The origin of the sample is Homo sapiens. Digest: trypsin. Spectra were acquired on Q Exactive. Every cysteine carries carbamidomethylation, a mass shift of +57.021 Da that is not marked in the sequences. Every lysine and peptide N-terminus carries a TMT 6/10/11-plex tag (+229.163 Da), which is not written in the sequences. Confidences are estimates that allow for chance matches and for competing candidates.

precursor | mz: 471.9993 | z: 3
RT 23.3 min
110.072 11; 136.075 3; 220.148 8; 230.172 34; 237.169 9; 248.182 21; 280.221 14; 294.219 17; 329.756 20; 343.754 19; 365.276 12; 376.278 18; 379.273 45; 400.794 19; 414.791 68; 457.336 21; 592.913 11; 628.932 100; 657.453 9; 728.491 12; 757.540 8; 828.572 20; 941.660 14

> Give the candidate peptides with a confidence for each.
KVAALPK
ID confidence: 99%
Next best: none

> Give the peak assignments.
b4++ 414.791, b3++ 379.273, intact tag 230.172, b4 828.572, b2++ 343.754, y1 376.278, b1++ 294.219, b5 941.660, y5 728.491, y2++ 237.169, y4 657.453, b3 757.540

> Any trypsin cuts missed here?
1 missed: after K1.

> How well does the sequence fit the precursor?
Calc. m/z 471.9969, error +5.2 ppm.

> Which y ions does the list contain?
y1, y2, y4 and y5.

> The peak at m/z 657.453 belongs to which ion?
Peak m/z 657.453 -> y4: the last 4 residues (ALPK), charge 1+.